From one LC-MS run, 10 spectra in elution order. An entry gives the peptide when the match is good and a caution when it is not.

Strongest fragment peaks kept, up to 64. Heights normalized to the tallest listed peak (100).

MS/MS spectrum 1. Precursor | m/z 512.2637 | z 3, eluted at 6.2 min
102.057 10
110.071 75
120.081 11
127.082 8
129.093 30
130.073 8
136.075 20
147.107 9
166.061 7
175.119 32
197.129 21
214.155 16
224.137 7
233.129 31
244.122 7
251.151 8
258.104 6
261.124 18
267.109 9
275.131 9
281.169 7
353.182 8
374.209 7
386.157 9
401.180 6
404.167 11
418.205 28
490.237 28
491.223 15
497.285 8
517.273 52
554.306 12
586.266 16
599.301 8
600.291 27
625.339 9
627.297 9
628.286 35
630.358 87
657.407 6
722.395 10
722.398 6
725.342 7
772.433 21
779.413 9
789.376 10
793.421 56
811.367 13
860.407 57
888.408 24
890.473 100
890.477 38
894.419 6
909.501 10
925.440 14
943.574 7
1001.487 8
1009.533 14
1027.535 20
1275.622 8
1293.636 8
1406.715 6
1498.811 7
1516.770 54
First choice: QIEHHPYLVQDR (confident)
Calculated mass: 1533.7688 Da; Explained intensity: 60%; Bond coverage: 9 of 11; Residues the ladder does not order: E3-H4, Q10-D11
Identified fragments:
890.473  y7
630.358  y5
110.071  Imm-H
793.421  y6
517.273  y4
628.286  b5-NH3
175.119  y1
233.129  int PY-CO
418.205  y3
490.237  b4-H2O
888.408  b7-NH3
136.075  Imm-Y
1027.535  y8
261.124  int PY
214.155  a2
491.223  b4-NH3
404.167  int EHH
267.109  int EH
627.297  b5-H2O
386.157  int EHH-H2O
1293.636  y10
1275.622  y10-H2O
353.182  b3-H2O
1001.487  b8-NH3
374.209  int PYL
725.342  b6-NH3
224.137  b2-H2O
1406.715  y11
401.180  y3-NH3

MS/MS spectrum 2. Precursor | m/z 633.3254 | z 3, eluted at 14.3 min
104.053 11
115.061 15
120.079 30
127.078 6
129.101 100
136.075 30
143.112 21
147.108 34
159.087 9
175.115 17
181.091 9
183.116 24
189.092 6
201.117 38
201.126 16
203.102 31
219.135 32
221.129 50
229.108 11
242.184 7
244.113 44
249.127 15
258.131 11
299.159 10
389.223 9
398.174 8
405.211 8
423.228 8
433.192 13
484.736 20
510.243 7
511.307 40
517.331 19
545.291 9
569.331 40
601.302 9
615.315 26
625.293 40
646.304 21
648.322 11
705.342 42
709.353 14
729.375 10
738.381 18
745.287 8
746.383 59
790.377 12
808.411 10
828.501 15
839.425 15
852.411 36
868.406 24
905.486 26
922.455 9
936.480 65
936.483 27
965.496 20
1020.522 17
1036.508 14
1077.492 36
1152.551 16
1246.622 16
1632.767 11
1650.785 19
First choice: RFRGN[Deamidated]ISEPTIGYGSNK at M+1 (possible); alternatively RFRGNISEPTIGYGSNK at M+2 (unlikely)
Identified fragments, taking the likeliest candidate:
129.101  y1-H2O
936.480  y9
625.293  y6
120.079  Imm-F
136.075  Imm-Y
738.381  y7
1152.551  y11
839.425  y8
405.211  y4

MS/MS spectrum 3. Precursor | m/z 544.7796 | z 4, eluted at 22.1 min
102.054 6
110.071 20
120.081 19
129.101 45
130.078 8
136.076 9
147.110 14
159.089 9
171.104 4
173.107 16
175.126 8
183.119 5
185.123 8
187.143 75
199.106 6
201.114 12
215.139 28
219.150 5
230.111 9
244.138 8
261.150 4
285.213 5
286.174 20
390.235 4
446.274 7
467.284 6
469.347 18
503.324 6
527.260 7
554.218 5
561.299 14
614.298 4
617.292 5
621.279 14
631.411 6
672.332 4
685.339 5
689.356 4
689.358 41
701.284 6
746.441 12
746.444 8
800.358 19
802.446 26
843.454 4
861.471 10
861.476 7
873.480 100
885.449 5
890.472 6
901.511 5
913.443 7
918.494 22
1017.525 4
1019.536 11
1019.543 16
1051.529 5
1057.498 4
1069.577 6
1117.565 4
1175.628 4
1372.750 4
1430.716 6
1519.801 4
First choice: VFTHEADLSGVTGDN[Deamidated]KLGVSK at M+1 (probable)
Calculated mass: 2174.0855 Da; Explained intensity: 29%; Bond coverage: 14 of 20; Residues the ladder does not order: V1-E5, G18-S20
Identified fragments:
129.101  y1-H2O
918.494  y9
110.071  Imm-H
800.358  b7
120.081  Imm-F
147.110  y1
746.441  y7
1019.536  y10
861.471  y8
913.443  b8
102.054  Imm-E
631.411  y6
503.324  y5
219.150  a2
685.339  b6
885.449  a8
390.235  y4
1057.498  b10
1175.628  y12
614.298  b5
843.454  y8-H2O

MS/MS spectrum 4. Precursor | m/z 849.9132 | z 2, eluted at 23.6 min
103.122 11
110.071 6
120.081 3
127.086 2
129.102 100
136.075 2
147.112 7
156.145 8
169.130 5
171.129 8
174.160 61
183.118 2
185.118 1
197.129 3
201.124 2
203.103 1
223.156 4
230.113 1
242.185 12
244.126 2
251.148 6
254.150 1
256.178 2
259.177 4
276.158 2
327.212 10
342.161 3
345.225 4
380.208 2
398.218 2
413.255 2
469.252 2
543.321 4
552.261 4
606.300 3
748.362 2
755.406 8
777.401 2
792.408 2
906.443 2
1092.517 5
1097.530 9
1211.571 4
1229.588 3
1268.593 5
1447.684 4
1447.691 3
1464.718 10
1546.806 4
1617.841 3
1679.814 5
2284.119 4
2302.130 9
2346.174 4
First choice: HLFAHWETLSAEEK at M+1 (probable)
Calculated mass: 1696.8209 Da; Explained intensity: 41%; Bond coverage: 8 of 13; Residues the ladder does not order: H1-L2, T8-E12
Identified fragments:
129.102  y1-H2O
147.112  y1
251.148  b2
110.071  Imm-H
1092.517  y9
223.156  a2
1447.684  y12
1211.571  y10-H2O
606.300  y10-H2O++
1229.588  y10
120.081  Imm-F
777.401  y7
906.443  y8
792.408  b6
380.208  b3-H2O
469.252  b4
276.158  y2
398.218  b3

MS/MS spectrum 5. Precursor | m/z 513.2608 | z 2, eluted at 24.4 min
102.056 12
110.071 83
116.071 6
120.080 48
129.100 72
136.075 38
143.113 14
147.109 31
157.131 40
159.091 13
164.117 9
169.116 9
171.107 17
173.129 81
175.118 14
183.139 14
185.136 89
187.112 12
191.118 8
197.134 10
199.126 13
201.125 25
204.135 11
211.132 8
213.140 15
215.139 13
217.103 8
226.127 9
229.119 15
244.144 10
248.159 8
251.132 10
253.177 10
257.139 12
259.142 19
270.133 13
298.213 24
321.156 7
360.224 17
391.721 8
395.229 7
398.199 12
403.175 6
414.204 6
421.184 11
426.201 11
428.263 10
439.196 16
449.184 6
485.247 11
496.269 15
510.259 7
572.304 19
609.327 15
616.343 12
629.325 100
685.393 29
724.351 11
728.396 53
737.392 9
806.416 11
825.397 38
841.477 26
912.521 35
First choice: SLTDVDFTK (probable)
Calculated mass: 1024.5077 Da; Explained intensity: 18%; Bond coverage: 6 of 8; Residues the ladder does not order: S1-L2, T8-K9
Identified fragments:
173.129  a2
120.080  Imm-F
825.397  y7
201.125  b2
609.327  y5
724.351  y6
248.159  y2
395.229  y3
510.259  y4

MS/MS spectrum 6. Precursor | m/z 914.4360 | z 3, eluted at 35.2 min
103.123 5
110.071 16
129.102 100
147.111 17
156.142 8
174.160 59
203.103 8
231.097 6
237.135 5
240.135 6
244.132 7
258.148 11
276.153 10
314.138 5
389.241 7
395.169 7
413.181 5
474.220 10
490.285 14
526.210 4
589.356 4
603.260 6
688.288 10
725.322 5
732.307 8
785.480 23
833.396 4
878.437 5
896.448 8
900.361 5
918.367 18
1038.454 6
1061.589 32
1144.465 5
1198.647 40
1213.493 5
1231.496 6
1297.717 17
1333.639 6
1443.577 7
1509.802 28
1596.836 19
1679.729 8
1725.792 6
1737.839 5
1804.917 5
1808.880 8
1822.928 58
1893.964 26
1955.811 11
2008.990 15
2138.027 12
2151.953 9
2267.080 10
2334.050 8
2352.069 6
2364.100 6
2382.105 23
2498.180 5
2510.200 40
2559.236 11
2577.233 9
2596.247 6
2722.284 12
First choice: TEKDEEDAPESPDVHFEPVVTLEK at M+1 (confident)
Calculated mass: 2739.2763 Da; Explained intensity: 78%; Bond coverage: 18 of 23; Residues the ladder does not order: T1-E2, P9-E10, P12-D13, F16-E17, P18-V19
Identified fragments:
129.102  y1-H2O
1822.928  y16
1198.647  y10
2510.200  y22
1061.589  y9
1509.802  y13
1893.964  y17
785.480  y7
2382.105  y21
1596.836  y14
918.367  b8
1297.717  y11
147.111  y1
110.071  Imm-H
2008.990  y18
490.285  y4
2138.027  y19
258.148  y2-H2O
1955.811  b17
474.220  b4
2267.080  y20
276.153  y2
2151.953  b19
732.307  b6
2334.050  b21-H2O
1679.729  b15
203.103  a2
389.241  y3
244.132  int KD
1443.577  b13
603.260  b5
2364.100  y21-H2O
1231.496  b11
2352.069  b21
231.097  b2
1144.465  b10
900.361  b8-H2O
1213.493  b11-H2O
314.138  int PES
725.322  int PDVHFE
1804.917  y16-H2O
237.135  y4-NH3++
589.356  y5

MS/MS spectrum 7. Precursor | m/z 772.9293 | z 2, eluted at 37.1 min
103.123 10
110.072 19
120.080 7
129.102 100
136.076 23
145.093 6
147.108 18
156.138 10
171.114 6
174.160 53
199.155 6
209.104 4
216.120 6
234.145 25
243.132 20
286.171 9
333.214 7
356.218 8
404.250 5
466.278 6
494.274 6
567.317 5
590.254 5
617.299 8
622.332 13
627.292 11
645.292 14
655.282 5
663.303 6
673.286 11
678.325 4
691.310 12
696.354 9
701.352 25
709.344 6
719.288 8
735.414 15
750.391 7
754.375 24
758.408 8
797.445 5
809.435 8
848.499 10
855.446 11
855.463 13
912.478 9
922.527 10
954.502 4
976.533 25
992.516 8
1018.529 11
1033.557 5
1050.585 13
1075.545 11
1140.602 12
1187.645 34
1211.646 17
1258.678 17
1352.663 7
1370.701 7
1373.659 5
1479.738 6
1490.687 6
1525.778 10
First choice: TAIAHQLIEYAVSK at M+1 (confident)
Calculated mass: 1542.8406 Da; Explained intensity: 45%; Bond coverage: 10 of 13; Residues the ladder does not order: T1-I3, S13-K14
Identified fragments:
129.102  y1-H2O
1187.645  y10
234.145  y2
136.076  Imm-Y
110.072  Imm-H
1258.678  y11
1211.646  b11
735.414  b7
1050.585  y9
622.332  b6
1140.602  b10
922.527  y8
848.499  b8
696.354  y6
809.435  y7
356.218  int LIE
333.214  y3
466.278  a5
494.274  b5
404.250  y4
567.317  y5
1033.557  y9-NH3

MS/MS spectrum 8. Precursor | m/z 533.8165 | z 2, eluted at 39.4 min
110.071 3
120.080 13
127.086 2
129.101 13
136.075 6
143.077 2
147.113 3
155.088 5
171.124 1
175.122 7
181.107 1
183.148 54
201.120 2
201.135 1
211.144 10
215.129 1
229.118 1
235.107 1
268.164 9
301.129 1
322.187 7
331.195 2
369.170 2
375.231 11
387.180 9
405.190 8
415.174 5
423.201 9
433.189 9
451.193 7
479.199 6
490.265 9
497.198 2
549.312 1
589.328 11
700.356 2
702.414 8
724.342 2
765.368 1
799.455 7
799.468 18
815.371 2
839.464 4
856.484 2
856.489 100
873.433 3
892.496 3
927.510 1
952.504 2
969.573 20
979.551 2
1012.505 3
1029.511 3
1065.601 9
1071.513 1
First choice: PIGPLVDSLR (confident)
Calculated mass: 1065.6182 Da; Explained intensity: 62%; Bond coverage: 8 of 9; Residues the ladder does not order: S8-L9
Identified fragments:
856.489  y8
183.148  a2
969.573  y9
799.468  y7
375.231  y3
589.328  y5
211.144  b2
490.265  y4
268.164  b3
702.414  y6
175.122  y1
839.464  y8-NH3
892.496  b9

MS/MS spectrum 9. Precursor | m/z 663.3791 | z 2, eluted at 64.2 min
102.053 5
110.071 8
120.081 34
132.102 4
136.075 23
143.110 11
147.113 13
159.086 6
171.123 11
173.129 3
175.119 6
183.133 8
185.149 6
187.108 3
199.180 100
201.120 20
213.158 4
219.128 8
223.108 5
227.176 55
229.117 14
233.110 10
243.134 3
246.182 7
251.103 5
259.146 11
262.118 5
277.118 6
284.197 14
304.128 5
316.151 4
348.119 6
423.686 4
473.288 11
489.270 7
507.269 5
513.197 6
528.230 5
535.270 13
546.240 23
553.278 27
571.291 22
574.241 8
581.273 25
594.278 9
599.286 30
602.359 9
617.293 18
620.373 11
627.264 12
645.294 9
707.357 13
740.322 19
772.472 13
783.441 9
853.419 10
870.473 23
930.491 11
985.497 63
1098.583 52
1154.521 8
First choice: LLIDSYFNIVK at M+1 (confident)
Calculated mass: 1323.7438 Da; Explained intensity: 48%; Bond coverage: 7 of 10; Residues the ladder does not order: F7-I9
Identified fragments:
199.180  a2
985.497  y8
227.176  b2
1098.583  y9
120.081  Imm-F
870.473  y7
136.075  Imm-Y
229.117  int ID
147.113  y1
620.373  y5
783.441  y6
246.182  y2
513.197  int DSYF
251.103  int SY
223.108  int SY-CO
262.118  int FN
213.158  int IV
316.151  int IDS

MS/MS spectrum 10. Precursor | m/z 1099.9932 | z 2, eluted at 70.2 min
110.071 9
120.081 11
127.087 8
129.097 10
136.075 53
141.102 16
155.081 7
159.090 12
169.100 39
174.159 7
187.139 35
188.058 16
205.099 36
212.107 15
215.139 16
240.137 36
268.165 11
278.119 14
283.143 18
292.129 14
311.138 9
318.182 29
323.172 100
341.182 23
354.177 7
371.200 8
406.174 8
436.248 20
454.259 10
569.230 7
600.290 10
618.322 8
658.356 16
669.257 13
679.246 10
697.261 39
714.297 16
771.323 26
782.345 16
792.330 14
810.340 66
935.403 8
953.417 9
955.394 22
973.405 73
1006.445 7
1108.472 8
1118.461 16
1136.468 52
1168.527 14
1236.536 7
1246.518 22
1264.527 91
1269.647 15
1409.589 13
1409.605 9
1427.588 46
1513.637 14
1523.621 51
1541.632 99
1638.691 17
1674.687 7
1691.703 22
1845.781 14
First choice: EEDWHLYYQYNPAATIW (confident)
Calculated mass: 2197.9745 Da; Explained intensity: 67%; Bond coverage: 10 of 16; Residues the ladder does not order: E1-H5, A13-T15
Identified fragments:
1541.632  b11
1264.527  b9
973.405  b7
810.340  b6
136.075  Imm-Y
1136.468  b8
1523.621  b11-H2O
1427.588  b10
697.261  b5
205.099  y1
318.182  y2
771.323  b11++
341.182  int PAAT
1246.518  b9-H2O
955.394  b7-H2O
1691.703  b13-H2O
283.143  int NPA
1638.691  b12
658.356  y6
215.139  int TI
782.345  a6
714.297  b10++
1118.461  b8-H2O
1513.637  a11
792.330  b6-H2O
292.129  int YQ
1409.589  b10-H2O
159.090  Imm-W
679.246  b5-H2O
600.290  int WHLY
110.071  Imm-H
406.174  int QYN
1108.472  a8
1236.536  a9
354.177  int NPAA

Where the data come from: The proteins were cleaved with trypsin.